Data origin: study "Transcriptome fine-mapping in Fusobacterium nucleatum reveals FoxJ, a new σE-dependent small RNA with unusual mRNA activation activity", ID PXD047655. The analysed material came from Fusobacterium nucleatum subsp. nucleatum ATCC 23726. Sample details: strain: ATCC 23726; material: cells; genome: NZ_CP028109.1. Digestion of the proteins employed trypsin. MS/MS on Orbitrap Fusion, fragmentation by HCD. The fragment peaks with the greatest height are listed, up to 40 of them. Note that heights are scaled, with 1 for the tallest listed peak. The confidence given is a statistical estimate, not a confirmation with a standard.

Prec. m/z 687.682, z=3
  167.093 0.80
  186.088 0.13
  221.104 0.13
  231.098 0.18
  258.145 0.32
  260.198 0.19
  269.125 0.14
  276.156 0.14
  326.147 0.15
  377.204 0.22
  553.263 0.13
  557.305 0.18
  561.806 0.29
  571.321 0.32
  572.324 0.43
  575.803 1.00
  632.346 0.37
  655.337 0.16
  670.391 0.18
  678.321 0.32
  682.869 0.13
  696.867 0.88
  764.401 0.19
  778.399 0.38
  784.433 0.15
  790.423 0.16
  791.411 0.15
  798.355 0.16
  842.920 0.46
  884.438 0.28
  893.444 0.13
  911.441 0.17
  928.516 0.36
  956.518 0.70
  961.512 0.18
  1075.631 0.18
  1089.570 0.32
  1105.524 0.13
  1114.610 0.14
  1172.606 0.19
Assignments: y2 +EK = 276.156, y3 +T = 377.204, y6 +EYE = 798.355, y7 +I = 911.441, y8 +H[+57.0215] = 1105.524, y8^2 = 553.263, b5 = 557.305, b6 +I = 670.391, b7 +N = 784.433, b9 +TA = 956.518, b10^2 +H[+57.0215] = 575.803, b11^2 +I = 632.346, b12^2 +E = 696.867, b13^2 +Y = 778.399, b14^2 +E = 842.920, b15^2 +T = 893.444, y2-H2O = 258.145, b2-NH3 = 269.125, b3-NH3 = 326.147, b15-H2O^2 = 884.438, int. ET = 231.098
Proposed peptide: ERGITINTAH[+57.0215]IEYETEK [0.90]
Formula: C88H141N25O32
Share of listed intensity explained: 58%
Cleavages seen: 10 of 16
Protein match: Elongation factor Tu (tuf, Q8R603)
Protein positions: 58-74
Neutral mass: 2060.024 Da
Residues the ladder does not order: E1-T5, T8-A9, E16-K17